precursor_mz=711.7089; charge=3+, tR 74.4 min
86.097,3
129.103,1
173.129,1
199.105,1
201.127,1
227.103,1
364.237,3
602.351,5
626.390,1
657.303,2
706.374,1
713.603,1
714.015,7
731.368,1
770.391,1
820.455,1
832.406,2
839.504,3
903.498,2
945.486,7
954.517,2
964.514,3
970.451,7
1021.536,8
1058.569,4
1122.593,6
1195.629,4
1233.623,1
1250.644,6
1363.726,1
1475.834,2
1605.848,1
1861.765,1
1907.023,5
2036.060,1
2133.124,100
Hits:
1) PETTVELIQTGPEHAELIR	99%
Modifications: none
Precursor mass error: -3.0 ppm
Intensity explained: 76%
Bond coverage: 10 of 18
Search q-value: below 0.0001
Peak identities: 86.097 = Imm-L/I; 199.105 = a2; 227.103 = b2; 657.303 = b6; 770.391 = b7; 903.498 = y16(2+); 945.486 = y17-NH3(2+); 964.514 = y8; 1021.536 = y9; 1122.593 = y10; 1233.623 = y11-NH3; 1250.644 = y11; 1363.726 = y12; 1605.848 = y14; 1907.023 = y17; 2036.060 = y18; 2133.124 = p

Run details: The sample was sourced from Pseudomonas fluorescens. Recorded for this sample: material: cells; medium: BHI broth; time: 24 h growth; extract: whole-cell lysate, tryptic digest. The peptides come from proteins digested with trypsin. Acquisition instrument: TripleTOF 6600.